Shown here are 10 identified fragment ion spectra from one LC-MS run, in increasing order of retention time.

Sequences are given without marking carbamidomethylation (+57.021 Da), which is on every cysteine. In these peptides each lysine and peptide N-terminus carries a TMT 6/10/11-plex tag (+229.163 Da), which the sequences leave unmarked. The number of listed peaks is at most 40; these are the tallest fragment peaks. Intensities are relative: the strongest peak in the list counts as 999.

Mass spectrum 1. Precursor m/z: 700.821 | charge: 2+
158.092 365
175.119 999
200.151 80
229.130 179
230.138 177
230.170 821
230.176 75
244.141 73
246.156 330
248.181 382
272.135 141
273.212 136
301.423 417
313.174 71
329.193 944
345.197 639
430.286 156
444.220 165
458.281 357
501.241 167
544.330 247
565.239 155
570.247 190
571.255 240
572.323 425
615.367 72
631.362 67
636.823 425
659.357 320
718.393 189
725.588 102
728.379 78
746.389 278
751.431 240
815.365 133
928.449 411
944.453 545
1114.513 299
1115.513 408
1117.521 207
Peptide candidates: {"DLNSSM(ox)DM(ox)AR": "99%"}
Fragment assignments: 158.09 -> y1-17, 175.12 -> y1, 229.13 -> y2-17, 230.17 -> cleaved tag, 246.16 -> y2, 329.19 -> y3-64, 345.20 -> b1, 430.29 -> a2, 444.22 -> y4-64, 458.28 -> b2, 544.33 -> a3, 572.32 -> b3, 631.36 -> a4, 659.36 -> b4, 718.39 -> a5, 728.38 -> b5-18, 746.39 -> b5, 944.45 -> b7-64

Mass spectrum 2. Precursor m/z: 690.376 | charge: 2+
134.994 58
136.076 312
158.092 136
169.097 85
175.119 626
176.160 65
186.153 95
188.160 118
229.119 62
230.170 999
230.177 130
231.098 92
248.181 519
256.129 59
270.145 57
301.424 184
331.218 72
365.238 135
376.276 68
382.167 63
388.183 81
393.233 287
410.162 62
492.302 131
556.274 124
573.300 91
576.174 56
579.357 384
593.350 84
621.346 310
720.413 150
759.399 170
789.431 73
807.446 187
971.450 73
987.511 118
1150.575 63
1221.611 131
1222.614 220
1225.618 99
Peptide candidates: {"YVEVSPATER": "99%"}
Fragment assignments: 136.08 -> imm(Y), 158.09 -> y1-17, 169.10 -> internal-PA, 175.12 -> y1, 229.12 -> internal-VE, 230.17 -> cleaved tag, 231.10 -> internal-TE, 256.13 -> internal-SPA, 270.15 -> internal-PAT, 365.24 -> a1, 388.18 -> y3-17, 393.23 -> b1, 492.30 -> b2, 556.27 -> y5-17, 573.30 -> y5, 593.35 -> a3, 621.35 -> b3, 720.41 -> b4, 759.40 -> y7, 789.43 -> b5-18, 807.45 -> b5, 987.51 -> y9

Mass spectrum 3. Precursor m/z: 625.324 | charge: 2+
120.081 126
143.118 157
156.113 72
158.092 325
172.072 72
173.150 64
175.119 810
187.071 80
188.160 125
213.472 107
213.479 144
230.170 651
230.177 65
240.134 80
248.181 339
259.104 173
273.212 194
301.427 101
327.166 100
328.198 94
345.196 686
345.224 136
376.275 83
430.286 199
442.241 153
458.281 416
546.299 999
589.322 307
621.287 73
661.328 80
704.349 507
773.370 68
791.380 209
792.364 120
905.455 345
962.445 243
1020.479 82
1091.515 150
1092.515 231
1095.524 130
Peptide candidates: {"DLMDSNGIR": "99%"}
Fragment assignments: 158.09 -> y1-17, 172.07 -> internal-NG, 175.12 -> y1, 230.17 -> cleaved tag, 259.10 -> internal-SNG, 328.20 -> y3-17, 345.20 -> b1, 345.22 -> y3, 430.29 -> a2, 442.24 -> y4-17, 458.28 -> b2, 546.30 -> y5, 589.32 -> b3, 661.33 -> y6, 704.35 -> b4, 773.37 -> b5-18, 791.38 -> b5, 792.36 -> y7, 905.46 -> y8, 962.45 -> b7

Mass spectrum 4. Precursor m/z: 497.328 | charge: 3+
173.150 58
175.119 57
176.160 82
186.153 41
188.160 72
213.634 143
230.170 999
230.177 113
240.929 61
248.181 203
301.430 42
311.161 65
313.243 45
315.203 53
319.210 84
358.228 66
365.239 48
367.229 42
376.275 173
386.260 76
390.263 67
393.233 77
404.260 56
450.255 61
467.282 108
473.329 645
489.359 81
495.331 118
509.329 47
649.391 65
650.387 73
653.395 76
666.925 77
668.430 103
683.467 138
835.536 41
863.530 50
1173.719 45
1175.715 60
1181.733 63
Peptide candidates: {"YGKPIPK": "99%"}
Fragment assignments: 230.17 -> cleaved tag, 365.24 -> a1, 376.28 -> y1, 393.23 -> b1, 404.26 -> b3^2+, 450.26 -> b2, 473.33 -> y2, 509.33 -> b5^2+, 683.47 -> y4

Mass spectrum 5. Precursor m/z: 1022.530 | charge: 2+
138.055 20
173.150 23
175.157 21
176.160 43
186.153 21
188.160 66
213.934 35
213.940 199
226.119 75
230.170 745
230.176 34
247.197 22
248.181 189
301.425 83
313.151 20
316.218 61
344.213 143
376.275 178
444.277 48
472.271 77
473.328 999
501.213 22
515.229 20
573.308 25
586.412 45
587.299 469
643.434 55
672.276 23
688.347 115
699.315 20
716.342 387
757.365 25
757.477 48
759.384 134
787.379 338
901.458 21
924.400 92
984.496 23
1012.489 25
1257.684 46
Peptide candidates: {"NQDEAPQSGMNGLPK": "99%"}
Fragment assignments: 226.12 -> internal-PQ, 230.17 -> cleaved tag, 313.15 -> internal-PQS, 316.22 -> a1, 344.21 -> b1, 376.28 -> y1, 444.28 -> a2, 472.27 -> b2, 473.33 -> y2, 501.21 -> internal-PQSGM, 586.41 -> y3, 587.30 -> b3, 643.43 -> y4, 688.35 -> a4, 699.32 -> b4-17, 716.34 -> b4, 757.48 -> y5, 759.38 -> a5, 787.38 -> b5, 984.50 -> a7, 1012.49 -> b7, 1257.68 -> y10

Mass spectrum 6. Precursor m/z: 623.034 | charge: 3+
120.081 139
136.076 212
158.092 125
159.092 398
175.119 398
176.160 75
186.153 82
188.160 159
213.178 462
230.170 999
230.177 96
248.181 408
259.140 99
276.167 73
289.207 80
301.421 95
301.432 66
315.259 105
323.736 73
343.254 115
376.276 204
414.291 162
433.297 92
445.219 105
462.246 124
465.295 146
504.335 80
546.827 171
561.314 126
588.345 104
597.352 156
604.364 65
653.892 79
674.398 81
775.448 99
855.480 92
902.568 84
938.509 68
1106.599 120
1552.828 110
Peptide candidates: {"SKSPAYTLVWTR": "99%"}
Fragment assignments: 136.08 -> imm(Y), 158.09 -> y1-17, 159.09 -> imm(W), 175.12 -> y1, 230.17 -> cleaved tag, 259.14 -> y2-17, 276.17 -> y2, 289.21 -> a1, 445.22 -> y3-17, 462.25 -> y3, 465.30 -> b5^2+, 546.83 -> b6^2+, 561.31 -> y4, 588.35 -> b7-18^2+, 597.35 -> b7^2+, 653.89 -> b8^2+, 674.40 -> y5, 775.45 -> y6, 938.51 -> y7, 1106.60 -> y9

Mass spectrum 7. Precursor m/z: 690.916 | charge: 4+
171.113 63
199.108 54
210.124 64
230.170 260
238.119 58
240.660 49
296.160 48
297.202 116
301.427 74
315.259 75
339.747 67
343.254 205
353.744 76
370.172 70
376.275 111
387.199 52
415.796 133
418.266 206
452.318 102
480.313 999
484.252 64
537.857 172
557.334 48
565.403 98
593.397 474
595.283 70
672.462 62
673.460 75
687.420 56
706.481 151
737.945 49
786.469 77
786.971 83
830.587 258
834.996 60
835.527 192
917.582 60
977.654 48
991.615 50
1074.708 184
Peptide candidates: {"LHIIEVGTPPTGNQPFPKK": "99%"}
Fragment assignments: 171.11 -> internal-TP-28, 199.11 -> internal-TP, 230.17 -> cleaved tag, 240.66 -> b2^2+, 296.16 -> internal-TPP, 297.20 -> b3^2+, 315.26 -> a1, 343.25 -> b1, 353.74 -> b4^2+, 370.17 -> internal-PTGN, 376.28 -> y1, 415.80 -> y3^2+, 418.27 -> b5^2+, 452.32 -> a2, 480.31 -> b2, 537.86 -> y5^2+, 565.40 -> a3, 593.40 -> b3, 595.28 -> internal-PPTGNQ, 687.42 -> y8^2+, 706.48 -> b4, 737.95 -> y9^2+, 786.47 -> y10^2+, 786.97 -> y10^2+ isotope, 830.59 -> y3, 835.00 -> y11^2+, 835.53 -> b5, 977.65 -> y4, 991.62 -> b7, 1074.71 -> y5

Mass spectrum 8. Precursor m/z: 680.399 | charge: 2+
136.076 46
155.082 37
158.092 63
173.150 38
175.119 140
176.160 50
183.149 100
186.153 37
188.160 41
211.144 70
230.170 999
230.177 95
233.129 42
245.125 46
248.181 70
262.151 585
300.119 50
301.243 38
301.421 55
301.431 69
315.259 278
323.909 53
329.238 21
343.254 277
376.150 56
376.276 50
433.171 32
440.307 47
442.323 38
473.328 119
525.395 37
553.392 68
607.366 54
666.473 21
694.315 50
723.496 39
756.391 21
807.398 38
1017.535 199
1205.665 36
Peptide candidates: {"LPLLGPYDSR": "99%"}
Fragment assignments: 136.08 -> imm(Y), 155.08 -> internal-GP, 158.09 -> y1-17, 175.12 -> y1, 183.15 -> internal-PL-28, 211.14 -> internal-PL, 230.17 -> cleaved tag, 245.13 -> y2-17, 262.15 -> y2, 315.26 -> a1, 343.25 -> b1, 376.15 -> internal-PYD, 433.17 -> internal-GPYD, 440.31 -> b2, 525.40 -> a3, 553.39 -> b3, 666.47 -> b4, 694.32 -> y6, 723.50 -> b5, 807.40 -> y7, 1017.54 -> y9

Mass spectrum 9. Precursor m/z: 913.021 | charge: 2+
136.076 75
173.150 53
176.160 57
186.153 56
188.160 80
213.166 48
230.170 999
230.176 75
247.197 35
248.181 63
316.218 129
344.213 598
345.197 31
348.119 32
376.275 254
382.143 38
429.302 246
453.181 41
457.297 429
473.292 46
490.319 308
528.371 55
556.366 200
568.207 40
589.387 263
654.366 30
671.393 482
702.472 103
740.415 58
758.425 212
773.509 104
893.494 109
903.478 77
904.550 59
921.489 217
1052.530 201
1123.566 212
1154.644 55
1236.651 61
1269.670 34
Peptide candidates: {"NLVDSYMAIVNK": "99%"}
Fragment assignments: 136.08 -> imm(Y), 230.17 -> cleaved tag, 316.22 -> a1, 344.21 -> b1, 376.28 -> y1, 382.14 -> internal-SYM, 429.30 -> a2, 453.18 -> internal-SYMA, 457.30 -> b2, 473.29 -> y2-17, 490.32 -> y2, 528.37 -> a3, 556.37 -> b3, 589.39 -> y3, 654.37 -> b4-17, 671.39 -> b4, 702.47 -> y4, 740.42 -> b5-18, 758.43 -> b5, 773.51 -> y5, 893.49 -> a6, 903.48 -> b6-18, 904.55 -> y6, 921.49 -> b6, 1052.53 -> b7, 1123.57 -> b8, 1154.64 -> y8, 1236.65 -> b9, 1269.67 -> y9

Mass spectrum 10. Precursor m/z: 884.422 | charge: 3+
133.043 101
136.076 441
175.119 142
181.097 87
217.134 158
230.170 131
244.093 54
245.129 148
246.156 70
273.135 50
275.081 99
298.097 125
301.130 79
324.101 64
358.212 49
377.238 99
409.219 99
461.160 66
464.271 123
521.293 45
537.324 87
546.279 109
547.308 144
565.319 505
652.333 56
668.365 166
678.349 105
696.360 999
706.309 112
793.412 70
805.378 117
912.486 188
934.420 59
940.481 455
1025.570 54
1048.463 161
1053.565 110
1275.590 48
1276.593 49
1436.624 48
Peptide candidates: {"FSTMPFIYCNINEVCHYAR": "99%"}
Fragment assignments: 133.04 -> imm(C(cam)), 136.08 -> imm(Y), 175.12 -> y1, 217.13 -> internal-PF-28, 230.17 -> cleaved tag, 244.09 -> internal-NE, 245.13 -> internal-PF, 246.16 -> y2, 273.14 -> internal-HY-28, 275.08 -> internal-CN, 298.10 -> internal-CH, 301.13 -> internal-HY, 324.10 -> internal-YC, 358.21 -> internal-PFI, 377.24 -> b1, 409.22 -> y3, 461.16 -> internal-CHY, 464.27 -> b2, 537.32 -> a3, 546.28 -> y4, 547.31 -> b3-18, 565.32 -> b3, 668.37 -> a4, 678.35 -> b4-18, 696.36 -> b4, 706.31 -> y5, 793.41 -> b5, 805.38 -> y6, 912.49 -> a6, 934.42 -> y7, 940.48 -> b6, 1025.57 -> a7, 1048.46 -> y8, 1053.57 -> b7, 1275.59 -> y10, 1276.59 -> y10 isotope

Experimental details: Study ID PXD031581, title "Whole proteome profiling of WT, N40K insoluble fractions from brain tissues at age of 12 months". This sample is of Mus musculus origin. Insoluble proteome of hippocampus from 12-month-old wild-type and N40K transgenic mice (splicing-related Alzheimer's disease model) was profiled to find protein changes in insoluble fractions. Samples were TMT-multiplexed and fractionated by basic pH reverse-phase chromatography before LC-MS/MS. Sample conditions: run type: fraction series; material: hippocampus; time: 12 months of age; extract: RIPA-insoluble fraction (8 M urea, 2% SDS); tmt mix: wild type and N40K transgenic; fraction: 33. Protein cleavage by trypsin. Run on Q Exactive HF, fragmented with HCD.